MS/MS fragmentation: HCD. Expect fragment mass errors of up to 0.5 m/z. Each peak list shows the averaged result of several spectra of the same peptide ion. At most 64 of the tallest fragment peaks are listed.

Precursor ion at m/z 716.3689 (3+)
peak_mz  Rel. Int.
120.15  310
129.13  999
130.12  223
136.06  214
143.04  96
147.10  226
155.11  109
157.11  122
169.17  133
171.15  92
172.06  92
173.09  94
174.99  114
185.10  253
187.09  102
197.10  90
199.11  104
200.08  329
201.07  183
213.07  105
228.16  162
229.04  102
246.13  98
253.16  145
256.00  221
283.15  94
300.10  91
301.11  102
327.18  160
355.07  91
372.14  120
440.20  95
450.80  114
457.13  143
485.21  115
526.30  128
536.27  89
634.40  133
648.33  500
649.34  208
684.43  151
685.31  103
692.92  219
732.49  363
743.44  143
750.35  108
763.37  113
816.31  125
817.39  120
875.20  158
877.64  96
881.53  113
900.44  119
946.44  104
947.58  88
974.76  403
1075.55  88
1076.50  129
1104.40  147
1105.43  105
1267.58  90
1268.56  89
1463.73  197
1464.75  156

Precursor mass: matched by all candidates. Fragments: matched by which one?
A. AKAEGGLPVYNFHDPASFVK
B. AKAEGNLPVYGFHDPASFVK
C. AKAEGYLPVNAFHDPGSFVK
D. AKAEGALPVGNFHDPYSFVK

Option: B; peptide: AKAEGNLPVYGFHDPASFVK. b and y ions that find a matching peak: 17 for A, 22 for B, 12 for C and 10 for D.

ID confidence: confident, 99%
Ion assignments: 147.10: y1 | 246.13: y2 | 197.10: y3²⁺ | 648.33: y6 | 763.37: y7 | 900.44: y8 | 1104.40: y10 | 1267.58: y11 | 634.40: y11²⁺ | 1463.73: y13 | 732.49: y13²⁺ | 974.76: y18²⁺ | 200.08: b2 | 457.13: b5 | 750.35: b14²⁺ | 129.13: y1-H2O | 228.16: y2-H2O | 253.16: b3-H2O | 440.20: b5-NH3 | 172.06: a2 | 372.14: a4 | 692.92: b13²⁺ or y19³⁺ | 120.15: imm(F) | 136.06: imm(Y) | 649.34: y6 M+1 | 1105.43: y10 M+1 | 1268.56: y11 M+1 | 1464.75: y13 M+1